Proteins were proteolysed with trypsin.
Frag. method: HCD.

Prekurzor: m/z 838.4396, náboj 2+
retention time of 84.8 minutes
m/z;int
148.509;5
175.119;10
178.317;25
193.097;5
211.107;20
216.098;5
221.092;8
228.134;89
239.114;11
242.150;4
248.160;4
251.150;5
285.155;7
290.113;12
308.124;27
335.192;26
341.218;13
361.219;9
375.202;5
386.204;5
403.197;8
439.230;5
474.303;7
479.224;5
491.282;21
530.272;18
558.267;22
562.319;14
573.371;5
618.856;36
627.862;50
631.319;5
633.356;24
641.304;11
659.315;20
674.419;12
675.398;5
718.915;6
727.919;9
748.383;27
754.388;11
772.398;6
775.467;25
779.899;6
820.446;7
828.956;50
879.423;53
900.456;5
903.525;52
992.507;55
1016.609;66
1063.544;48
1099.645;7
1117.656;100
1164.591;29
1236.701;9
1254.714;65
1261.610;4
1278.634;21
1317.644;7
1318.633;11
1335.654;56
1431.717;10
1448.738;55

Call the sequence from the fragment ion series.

Taking the precursor at m/z 838.4396 with its charge of 2+, we get a neutral mass of 1674.865 Da.

y ladder, read from the C-terminal end, beginning with water plus a proton (19.018):
y2 248.160: +229.142 = a gap that fits K + T (order open)
y3 335.192: +87.032 = S
y? 491.282: +156.090 = a gap that fits R, or G + V (order open)
y? 562.319: +71.037 = A
y? 633.356: +71.037 = A
y? 748.383: +115.027 = D
y? 879.423: +131.040 = M
y? 992.507: +113.084 = L/I
y? 1063.544: +71.037 = A
y? 1164.591: +101.047 = T
y? 1278.634: +114.043 = N
y? 1335.654: +57.020 = G
y? 1448.738: +113.084 = L/I
Step from the last y ion to MH+: 227.13 = a gap that fits A + R, or L/I + N, or Q + V (order open)

b fragments, read from the N-terminus, starting with one proton (1.007):
b2 228.134: +227.127 = a gap that fits A + R, or L/I + N, or Q + V (order open)
b3 341.218: +113.084 = L/I

Reading, N- to C-terminus: {227.127}LGNTALMDAA{156.090}S{229.142} (unresolved stretches are given as masses). Read L as L or I.

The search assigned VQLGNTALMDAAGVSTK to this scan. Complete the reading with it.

- VQ: calculated 227.127, observed 227.127
- GV: calculated 156.090, observed 156.090
- TK: calculated 229.143, observed 229.142
Total: 1674.861 Da calculated, 1674.865 Da from the precursor.

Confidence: 0.99
What each peak is: y2 = 248.160 | y3 = 335.192 | y5 = 491.282 | y6 = 562.319 | y7 = 633.356 | y8 = 748.383 | y9 = 879.423 | y10 = 992.507 | y11 = 1063.544 | y12 = 1164.591 | y13 = 1278.634 | y14 = 1335.654 | y15 = 1448.738 | b2 = 228.134 | b3 = 341.218 | y13-NH3 = 1261.610 | y14-H2O = 1317.644 | y14-NH3 = 1318.633 | y15-NH3 = 1431.717 | y16-H2O²⁺ = 779.899 | b2-NH3 = 211.107 | int(NT) = 216.098 | int(QL) = 242.150 | int(LGN) = 285.155 | int(LGNT) = 386.204
Likely also present: GYSIHTLQTTVLSVR, 2+, precursor 837.96. Ions: y1 = 175.119 | b2 = 221.092 | b3 = 308.124 | y3 = 361.219 | y4 = 474.303 | b5 = 558.267 | y5 = 573.371 | b6 = 659.315 | y6 = 674.419 | b7 = 772.398 | y7 = 775.467 | b8 = 900.456 | y8 = 903.525 | y9 = 1016.609 | y10 = 1117.656 | y11 = 1254.714